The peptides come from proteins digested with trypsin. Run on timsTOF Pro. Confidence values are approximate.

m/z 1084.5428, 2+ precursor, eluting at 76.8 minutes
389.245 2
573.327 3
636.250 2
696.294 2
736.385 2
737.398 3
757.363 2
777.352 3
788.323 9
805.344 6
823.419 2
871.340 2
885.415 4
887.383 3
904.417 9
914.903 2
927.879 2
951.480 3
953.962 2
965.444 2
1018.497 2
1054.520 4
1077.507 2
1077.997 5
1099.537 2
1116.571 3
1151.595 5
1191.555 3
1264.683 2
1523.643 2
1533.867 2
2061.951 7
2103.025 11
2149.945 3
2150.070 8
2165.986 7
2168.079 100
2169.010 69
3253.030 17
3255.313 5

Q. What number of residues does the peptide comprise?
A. Length: 19 residues.

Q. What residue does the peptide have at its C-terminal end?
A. Residue: lysine (K).

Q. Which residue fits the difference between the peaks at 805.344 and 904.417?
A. The gap comes to 99.073. The residue that fits is valine (V), residue mass 99.068.

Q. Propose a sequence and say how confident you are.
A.
#1 NQNYDGIVLVTQSYDTLPK (confidence 0.99)

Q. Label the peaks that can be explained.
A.
573.327	y5
736.385	y6
777.352	a7
788.323	b7-NH3
805.344	b7
823.419	y7
887.383	b8-NH3
904.417	b8
951.480	y8
1099.537	b10-NH3
1116.571	b10
1151.595	y10
1264.683	y11
1533.867	y14
2168.079	precursor

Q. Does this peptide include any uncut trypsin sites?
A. There are none.

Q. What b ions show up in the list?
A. b7, b8 and b10.

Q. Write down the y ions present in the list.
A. y5, y6, y7, y8, y10, y11 and y14.

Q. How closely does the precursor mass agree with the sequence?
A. A theoretical m/z of 1084.5471 puts the error at -4.0 ppm.